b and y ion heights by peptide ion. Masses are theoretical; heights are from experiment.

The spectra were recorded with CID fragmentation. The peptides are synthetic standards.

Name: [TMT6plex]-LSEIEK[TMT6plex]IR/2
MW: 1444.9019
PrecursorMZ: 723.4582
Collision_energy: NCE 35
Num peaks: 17
288.203 1 y2
343.254 14 b1
430.286 7 b2
444.297 5 y5^2
552.335 3 y7^2
559.329 26 b3
579.860 14 b6^2
636.402 27 b7^2
645.461 100 y3
672.413 9 b4
774.503 9 y4
801.456 26 b5
887.588 24 y5
1016.630 8 y6
1103.662 37 y7
1158.714 9 b6
1271.797 19 b7

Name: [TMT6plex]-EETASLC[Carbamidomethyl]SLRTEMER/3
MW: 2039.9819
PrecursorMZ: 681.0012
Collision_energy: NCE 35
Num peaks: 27
359.213 6 b1
411.200 1 y6^2
435.202 11 y3
467.742 3 y7^2
488.255 7 b2
511.258 5 y8^2
564.245 4 y4
589.303 9 b3
591.274 3 y9^2
647.816 25 y10^2
660.340 100 b4
665.292 21 y5
688.856 3 b10^2
691.332 2 y11^2
726.850 9 y12^2
739.380 4 b11^2
747.372 14 b5
777.374 15 y13^2
803.901 33 b12^2
821.393 3 y6
841.895 18 y14^2
860.456 9 b6
869.421 18 b13^2
934.477 71 y7
1020.487 3 b7
1021.510 1 y8
1107.519 2 b8

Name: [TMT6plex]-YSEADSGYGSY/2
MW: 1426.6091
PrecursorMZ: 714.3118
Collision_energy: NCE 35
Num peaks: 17
269.113 14 y2
326.135 26 y3
480.266 9 b2
489.198 14 y4
546.219 14 y5
609.308 60 b3
633.251 23 y6
680.345 20 b4
748.278 9 y7
795.372 26 b5
819.316 6 y8
882.404 23 b6
939.426 37 b7
1035.390 6 y10
1102.489 100 b8
1159.510 23 b9
1246.542 9 b10

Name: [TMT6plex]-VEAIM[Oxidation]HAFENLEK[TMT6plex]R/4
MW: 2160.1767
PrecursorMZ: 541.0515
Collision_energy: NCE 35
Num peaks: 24
175.119 4 y1
266.692 12 y2^2
387.755 4 y4^2
412.570 4 y8^3
444.777 15 y5^2
458.281 46 b2
463.752 23 b6^2
499.271 31 b7^2
507.268 27 y10^3
509.298 15 y6^2
529.318 46 b3
532.377 23 y2
568.642 8 y12^3
572.805 4 b8^2
582.832 81 y7^2
618.351 100 y8^2
637.326 15 b9^2
642.402 38 b4
663.029 15 b13^3
686.880 92 y9^2
694.348 4 b10^2
760.398 12 y10^2
789.438 23 b5
815.411 8 b12^2

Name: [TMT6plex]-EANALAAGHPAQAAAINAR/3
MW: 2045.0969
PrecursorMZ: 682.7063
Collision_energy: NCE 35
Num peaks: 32
308.182 2 y6^2
359.213 1 b1
360.199 3 y3
430.250 1 b2
473.283 5 y4
491.775 14 y10^2
532.788 43 b9^2
544.293 10 b3
560.305 5 y11^2
581.314 6 b10^2
588.815 4 y12^2
615.330 28 b4
616.833 22 b11^2
624.334 6 y13^2
659.852 5 y14^2
686.394 4 y7
716.394 11 y15^2
728.414 13 b5
751.913 9 y16^2
787.418 11 b15^2
799.451 18 b6
814.453 14 y8
844.453 5 y18^2
870.488 21 b7
885.490 10 y9
900.981 2 b17^2
927.510 63 b8
936.500 3 b18^2
982.543 100 y10
1064.569 11 b9
1119.602 2 y11
1176.623 2 y12

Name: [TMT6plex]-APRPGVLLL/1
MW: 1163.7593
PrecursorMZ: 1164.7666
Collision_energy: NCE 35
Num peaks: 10
398.260 2 b2
554.361 60 b3
611.413 33 y6
651.414 3 b4
708.435 11 b5
767.514 3 y7
807.504 14 b6
864.567 100 y8
920.588 44 b7
1033.672 99 b8

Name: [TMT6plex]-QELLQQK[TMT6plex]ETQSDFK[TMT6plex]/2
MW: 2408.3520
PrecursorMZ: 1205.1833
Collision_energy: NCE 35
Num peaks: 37
358.229 5 b1
376.276 9 y1
487.271 27 b2
523.344 100 y2
600.355 24 b3
638.371 7 y3
663.911 1 b7^2
713.440 22 b4
720.909 2 y8^2
725.403 17 y4
728.432 3 b8^2
778.956 3 b9^2
784.938 2 y9^2
841.498 27 b5
842.985 11 b10^2
848.967 7 y10^2
853.462 9 y5
886.501 6 b11^2
905.509 12 y11^2
944.015 69 b12^2
954.509 41 y6
962.051 20 y12^2
969.557 21 b6
1017.549 19 b13^2
1026.573 20 y13^2
1083.552 24 y7
1326.815 24 b7
1440.810 26 y8
1455.857 34 b8
1556.905 9 b9
1568.868 12 y9
1684.963 18 b10
1696.927 12 y10
1771.995 5 b11
1810.011 12 y11
1887.022 82 b12
1923.095 9 y12

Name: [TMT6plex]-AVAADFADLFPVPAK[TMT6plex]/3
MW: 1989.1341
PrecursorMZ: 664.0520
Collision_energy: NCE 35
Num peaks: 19
272.686 16 y3^2
370.747 34 y5^2
376.276 9 y1
444.281 16 y6^2
447.313 4 y2
471.313 1 b3
500.823 1 y7^2
542.350 1 b4
544.366 57 y3
643.434 8 y4
657.377 3 b5
724.903 8 y11^2
740.487 100 y5
804.445 1 b6
875.482 3 b7
887.555 7 y6
990.509 12 b8
1103.593 9 b9
1250.662 19 b10

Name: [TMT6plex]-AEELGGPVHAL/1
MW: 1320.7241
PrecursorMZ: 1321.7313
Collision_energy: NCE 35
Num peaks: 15
430.250 4 b2
536.319 2 y5
559.292 16 b3
593.341 2 y6
650.362 6 y7
672.377 19 b4
729.398 20 b5
763.446 8 y8
786.419 34 b6
883.472 13 b7
892.489 6 y9
982.541 70 b8
1021.531 7 y10
1119.600 100 b9
1190.637 76 b10

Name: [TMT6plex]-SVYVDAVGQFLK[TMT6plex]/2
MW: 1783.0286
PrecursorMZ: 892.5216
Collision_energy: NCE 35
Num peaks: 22
317.202 9 b1
376.276 21 y1
416.271 16 b2
489.360 14 y2
579.334 31 b3
636.428 22 y3
678.402 27 b4
764.487 8 y4
793.429 100 b5
821.508 65 y5
864.466 39 b6
920.577 20 y6
963.535 40 b7
991.614 83 y7
1020.556 10 b8
1106.641 38 y8
1148.615 14 b9
1205.709 19 y9
1295.683 13 b10
1368.772 23 y10
1408.767 13 b11
1467.841 8 y11

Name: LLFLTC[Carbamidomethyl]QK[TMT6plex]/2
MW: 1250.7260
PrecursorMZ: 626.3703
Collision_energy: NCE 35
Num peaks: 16
227.175 7 b2
374.244 23 b3
376.276 37 y1
383.210 11 y4^2
439.752 10 y5^2
487.328 14 b4
504.334 44 y2
513.286 100 y6^2
569.828 10 y7^2
588.376 16 b5
664.365 40 y3
748.406 13 b6
765.413 52 y4
876.465 11 b7
878.497 23 y5
1025.565 6 y6

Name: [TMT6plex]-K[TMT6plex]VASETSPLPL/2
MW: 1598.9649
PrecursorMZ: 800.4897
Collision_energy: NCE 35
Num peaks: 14
229.155 3 y2
439.292 2 y4
487.308 2 b5^2
537.832 3 b6^2
581.348 14 b7^2
587.428 1 b1
629.874 4 b8^2
686.497 100 b2
734.942 6 b10^2
757.534 1 b3
973.608 3 b5
1074.656 4 b6
1161.688 14 b7
1371.825 17 b9